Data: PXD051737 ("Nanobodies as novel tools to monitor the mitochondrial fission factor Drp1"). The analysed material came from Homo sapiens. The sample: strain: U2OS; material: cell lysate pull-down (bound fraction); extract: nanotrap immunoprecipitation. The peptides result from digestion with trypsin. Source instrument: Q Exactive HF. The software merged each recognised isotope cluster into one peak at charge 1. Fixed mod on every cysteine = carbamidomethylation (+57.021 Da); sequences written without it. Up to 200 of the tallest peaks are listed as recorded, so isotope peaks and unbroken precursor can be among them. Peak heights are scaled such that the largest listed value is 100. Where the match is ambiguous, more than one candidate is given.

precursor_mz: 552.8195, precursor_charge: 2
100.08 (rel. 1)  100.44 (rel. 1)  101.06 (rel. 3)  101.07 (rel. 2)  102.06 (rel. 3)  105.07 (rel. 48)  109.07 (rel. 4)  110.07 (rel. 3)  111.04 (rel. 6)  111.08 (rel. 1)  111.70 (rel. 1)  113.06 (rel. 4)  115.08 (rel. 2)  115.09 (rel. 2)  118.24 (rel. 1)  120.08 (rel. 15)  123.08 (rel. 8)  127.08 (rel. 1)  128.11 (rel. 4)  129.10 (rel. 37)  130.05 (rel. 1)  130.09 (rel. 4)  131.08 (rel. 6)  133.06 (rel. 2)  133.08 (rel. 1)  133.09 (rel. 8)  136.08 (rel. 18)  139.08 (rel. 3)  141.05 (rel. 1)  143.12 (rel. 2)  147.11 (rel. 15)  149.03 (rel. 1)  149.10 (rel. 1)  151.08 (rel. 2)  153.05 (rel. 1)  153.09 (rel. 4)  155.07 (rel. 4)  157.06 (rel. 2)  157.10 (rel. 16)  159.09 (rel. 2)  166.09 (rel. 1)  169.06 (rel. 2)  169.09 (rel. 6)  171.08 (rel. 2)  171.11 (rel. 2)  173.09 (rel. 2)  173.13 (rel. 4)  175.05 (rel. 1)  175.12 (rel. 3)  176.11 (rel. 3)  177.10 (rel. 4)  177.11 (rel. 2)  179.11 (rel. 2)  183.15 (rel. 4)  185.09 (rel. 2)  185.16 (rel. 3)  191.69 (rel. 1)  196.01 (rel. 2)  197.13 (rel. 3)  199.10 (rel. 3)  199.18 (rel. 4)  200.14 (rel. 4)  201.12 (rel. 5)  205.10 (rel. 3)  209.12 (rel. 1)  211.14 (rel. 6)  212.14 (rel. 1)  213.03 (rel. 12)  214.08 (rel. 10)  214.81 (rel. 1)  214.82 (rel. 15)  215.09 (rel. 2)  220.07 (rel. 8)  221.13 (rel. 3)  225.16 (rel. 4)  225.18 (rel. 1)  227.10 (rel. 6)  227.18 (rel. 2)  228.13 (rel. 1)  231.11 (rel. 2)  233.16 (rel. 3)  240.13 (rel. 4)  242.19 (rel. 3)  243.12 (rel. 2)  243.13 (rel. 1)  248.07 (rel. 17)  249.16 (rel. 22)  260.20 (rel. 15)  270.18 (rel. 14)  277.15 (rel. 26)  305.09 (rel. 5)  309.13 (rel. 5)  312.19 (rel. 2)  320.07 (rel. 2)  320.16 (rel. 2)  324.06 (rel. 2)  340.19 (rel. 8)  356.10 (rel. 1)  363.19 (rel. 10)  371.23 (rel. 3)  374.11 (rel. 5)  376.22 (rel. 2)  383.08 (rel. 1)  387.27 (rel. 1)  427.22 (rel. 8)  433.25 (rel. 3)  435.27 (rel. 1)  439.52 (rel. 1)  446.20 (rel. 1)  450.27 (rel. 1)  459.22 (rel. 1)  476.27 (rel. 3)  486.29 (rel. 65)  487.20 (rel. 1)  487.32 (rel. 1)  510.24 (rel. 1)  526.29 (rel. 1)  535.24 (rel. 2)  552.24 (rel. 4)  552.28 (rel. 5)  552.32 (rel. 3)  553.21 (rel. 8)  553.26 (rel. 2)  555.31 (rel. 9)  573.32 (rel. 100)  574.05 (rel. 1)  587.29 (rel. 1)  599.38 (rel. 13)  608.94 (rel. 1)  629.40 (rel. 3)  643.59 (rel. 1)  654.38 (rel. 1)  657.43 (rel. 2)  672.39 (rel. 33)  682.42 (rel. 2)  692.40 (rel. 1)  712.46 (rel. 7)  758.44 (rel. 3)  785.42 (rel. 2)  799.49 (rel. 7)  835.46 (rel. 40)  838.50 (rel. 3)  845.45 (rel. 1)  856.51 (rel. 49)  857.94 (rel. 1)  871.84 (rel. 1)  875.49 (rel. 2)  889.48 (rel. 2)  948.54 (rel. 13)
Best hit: GVIYVPLTDK (confidence 99%)
Modifications: none
Molecular formula: C52H85N11O15
Monoisotopic mass: 1103.6227 Da
Mass error: +1.6 ppm
Matched intensity: 34%
Bonds covered: 7 of 9
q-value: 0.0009
Protein match: Protein-L-isoaspartate(D-aspartate) O-methyltransferase (PCMT1, P22061)
Protein positions: 210-219
Taxon: Homo sapiens
Measured neutral mass: 1103.624 Da
Labelled peaks: [(573.32, "y5"), (835.46, "y7"), (129.10, "a2"), (672.39, "y6"), (136.08, "imm(Y)"), (157.10, "b2"), (147.11, "y1"), (270.18, "b3"), (948.54, "y8"), (363.19, "y3"), (555.31, "y5-H2O"), (427.22, "int PLTD"), (130.09, "y1-NH3"), (476.27, "y4"), (433.25, "b4"), (242.19, "a3"), (312.19, "int PLT"), (376.22, "int VIY"), (654.38, "y6-H2O")]